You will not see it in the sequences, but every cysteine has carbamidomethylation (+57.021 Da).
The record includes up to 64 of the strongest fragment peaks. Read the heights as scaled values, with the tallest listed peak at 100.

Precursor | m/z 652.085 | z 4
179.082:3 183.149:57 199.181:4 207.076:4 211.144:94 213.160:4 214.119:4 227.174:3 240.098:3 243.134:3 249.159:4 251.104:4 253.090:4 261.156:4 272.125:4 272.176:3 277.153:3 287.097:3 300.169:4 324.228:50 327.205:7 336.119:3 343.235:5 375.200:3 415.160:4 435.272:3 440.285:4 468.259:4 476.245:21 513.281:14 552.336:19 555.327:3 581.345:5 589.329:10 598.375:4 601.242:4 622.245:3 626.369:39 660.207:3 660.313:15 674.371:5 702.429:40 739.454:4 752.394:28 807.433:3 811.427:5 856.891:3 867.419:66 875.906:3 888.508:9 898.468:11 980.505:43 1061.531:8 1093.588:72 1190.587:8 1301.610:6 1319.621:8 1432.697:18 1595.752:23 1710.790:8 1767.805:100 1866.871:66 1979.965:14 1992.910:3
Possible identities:
* IWAAALIVGDYIEEYSHWNAKR | 99%
PTMs: none; Elemental formula: C122H177N31O33; Intensity explained: 39%; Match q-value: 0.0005; Measured neutral mass: 2604.311 Da; Residues the ladder does not order: I1-W2, W18-R22
Explained peaks:
- 214.119: int(AAA)
- 272.125: int(VGD)
- 272.176: a2
- 300.169: b2
- 327.205: int(AAAL)
- 336.119: int(GDY)
- 513.281: b5
- 598.375: a6
- 626.369: b6
- 660.313: y10^2+
- 674.371: y5
- 739.454: b7
- 811.427: y6
- 875.906: y14-17^2+
- 898.468: y7
- 1061.531: y8
- 1190.587: y9
- 1301.610: y10-18
- 1319.621: y10
- 1432.697: y11
- 1595.752: y12
- 1710.790: y13
- 1767.805: y14
- 1866.871: y15
- 1979.965: y16

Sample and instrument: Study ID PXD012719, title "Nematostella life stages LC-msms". The biological material was derived from Nematostella vectensis. Protein cleavage by trypsin. MS/MS acquired on Q Exactive. The peak lists were processed by MaxQuant, which moves fragments of known charge to their 1+ m/z.